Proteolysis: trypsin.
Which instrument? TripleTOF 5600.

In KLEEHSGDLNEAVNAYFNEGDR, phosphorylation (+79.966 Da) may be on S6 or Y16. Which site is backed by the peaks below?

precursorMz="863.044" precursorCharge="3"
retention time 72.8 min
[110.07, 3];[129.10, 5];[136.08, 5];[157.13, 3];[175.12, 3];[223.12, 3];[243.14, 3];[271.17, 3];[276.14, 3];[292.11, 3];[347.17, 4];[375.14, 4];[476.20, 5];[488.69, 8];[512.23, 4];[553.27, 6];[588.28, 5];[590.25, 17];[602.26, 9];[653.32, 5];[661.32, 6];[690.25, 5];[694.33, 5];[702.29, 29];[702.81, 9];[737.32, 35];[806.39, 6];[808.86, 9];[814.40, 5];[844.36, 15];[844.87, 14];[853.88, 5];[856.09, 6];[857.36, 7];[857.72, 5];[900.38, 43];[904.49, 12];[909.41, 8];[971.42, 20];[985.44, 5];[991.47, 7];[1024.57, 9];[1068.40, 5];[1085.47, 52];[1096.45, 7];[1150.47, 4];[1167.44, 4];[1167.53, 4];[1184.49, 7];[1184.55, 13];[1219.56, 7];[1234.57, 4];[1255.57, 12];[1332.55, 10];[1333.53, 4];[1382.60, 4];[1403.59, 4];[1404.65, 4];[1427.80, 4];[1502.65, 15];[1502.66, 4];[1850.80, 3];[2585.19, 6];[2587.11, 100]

The modification is located at S6, i.e. KLEEHS(+79.97)GDLNEAVNAYFNEGDR. The evidence from b12²⁺ at 702.29, y7 at 900.38 and y9 at 1085.47 fits S6 and not Y16.

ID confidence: 99%
Peak identities:
347.17 → y3
476.20 → y4
590.25 → y5
737.32 → y6
900.38 → y7
971.42 → y8
1085.47 → y9
1184.55 → y10
1255.57 → y11
488.69 → b8²⁺
602.26 → b10²⁺
1332.55 → b11
1403.59 → b12
702.29 → b12²⁺
1502.65 → b13
808.86 → b14²⁺
844.36 → b15²⁺
1850.80 → b16
991.47 → b9-H3PO4
553.27 → b10-H3PO4²⁺
1234.57 → b11-H3PO4
653.32 → b12-H3PO4²⁺
857.36 → precursor-NH3³⁺
2587.11 → precursor
110.07 → immonium H
136.08 → immonium Y